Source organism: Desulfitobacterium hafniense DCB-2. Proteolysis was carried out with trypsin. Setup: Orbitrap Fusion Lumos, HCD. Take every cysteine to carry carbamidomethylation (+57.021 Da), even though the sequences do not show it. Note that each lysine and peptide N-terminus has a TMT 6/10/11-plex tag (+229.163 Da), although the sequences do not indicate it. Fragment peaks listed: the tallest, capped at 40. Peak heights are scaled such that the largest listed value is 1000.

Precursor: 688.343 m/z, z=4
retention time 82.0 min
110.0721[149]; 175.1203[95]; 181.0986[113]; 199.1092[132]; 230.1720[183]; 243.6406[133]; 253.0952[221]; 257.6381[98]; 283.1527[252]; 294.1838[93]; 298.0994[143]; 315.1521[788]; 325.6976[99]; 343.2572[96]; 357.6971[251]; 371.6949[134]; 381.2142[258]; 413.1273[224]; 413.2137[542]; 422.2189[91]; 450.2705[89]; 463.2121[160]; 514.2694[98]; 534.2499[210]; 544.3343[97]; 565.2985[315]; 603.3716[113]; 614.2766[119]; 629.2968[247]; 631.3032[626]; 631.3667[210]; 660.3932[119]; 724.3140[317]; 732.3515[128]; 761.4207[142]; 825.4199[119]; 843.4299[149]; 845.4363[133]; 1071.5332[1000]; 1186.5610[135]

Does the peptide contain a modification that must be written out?
Reportable modification: yes; oxidation on M1.

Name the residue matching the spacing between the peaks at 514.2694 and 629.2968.
The separation is 115.0274, consistent with aspartate (D) at residue mass 115.0269.

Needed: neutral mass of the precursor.
Multiplying (m/z − 1.00728) by 4 gives a neutral mass of 2749.343 Da.

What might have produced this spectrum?
M[+15.9949]HDITIPTLCHDPELTPAGACR
Reliability: firm, 99%

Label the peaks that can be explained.
  1071.53 y10
  315.15 b3++
  631.30 y6
  413.21 b5-H2O++
  724.31 int. PTLCHD
  565.30 b3-CH4SO
  629.30 b3
  413.13 int. CHD
  253.10 int. HD
  534.25 y5
  230.17 tag ion
  463.21 y4
  110.07 immonium H
  843.43 b5
  298.10 int. CH
  1186.56 y11
  371.69 b4++
  845.44 y8
  199.11 int. PT
  732.35 y7
  614.28 y6-NH3
  825.42 b5-H2O
  181.10 int. PT-H2O
  257.64 b2++
  514.27 b2
  175.12 y1
  422.22 b5++
  450.27 b2-CH4SO

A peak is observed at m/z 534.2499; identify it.
What appears at m/z 534.2499 is y5, namely the last 5 residues (AGACR), charge 1+.